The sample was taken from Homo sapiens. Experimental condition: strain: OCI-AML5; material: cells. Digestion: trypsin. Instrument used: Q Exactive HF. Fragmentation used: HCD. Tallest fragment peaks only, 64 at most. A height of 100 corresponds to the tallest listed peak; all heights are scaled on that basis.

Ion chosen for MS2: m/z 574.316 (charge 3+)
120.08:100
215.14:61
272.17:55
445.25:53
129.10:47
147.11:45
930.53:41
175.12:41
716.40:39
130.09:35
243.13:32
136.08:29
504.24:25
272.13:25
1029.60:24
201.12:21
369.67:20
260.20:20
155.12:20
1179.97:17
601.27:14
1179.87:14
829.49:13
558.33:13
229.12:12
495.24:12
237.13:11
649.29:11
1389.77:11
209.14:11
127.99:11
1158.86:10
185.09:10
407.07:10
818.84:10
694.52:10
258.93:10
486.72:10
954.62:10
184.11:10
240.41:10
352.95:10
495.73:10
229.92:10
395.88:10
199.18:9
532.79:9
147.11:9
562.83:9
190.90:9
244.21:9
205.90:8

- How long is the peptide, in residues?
  The peptide is 16 residues long.

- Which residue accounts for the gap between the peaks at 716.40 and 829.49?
  Difference 113.09, in line with leucine or isoleucine (L/I) (residue mass 113.08).

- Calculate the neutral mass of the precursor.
  First m/z − 1.00728, then × 3: 1719.926 Da.

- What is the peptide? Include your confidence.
  * LETPNHVTLGTIGVNR (99%)

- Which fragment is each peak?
  y1 175.12
a2 215.14
b2 243.13
y2-17 272.13
y4 445.25
y5 558.33
y7 716.40
y8 829.49
y9 930.53
y10 1029.60

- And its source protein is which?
  Probable ATP-dependent RNA helicase DDX60 (DDX60, Q8IY21), residues 1603 to 1618.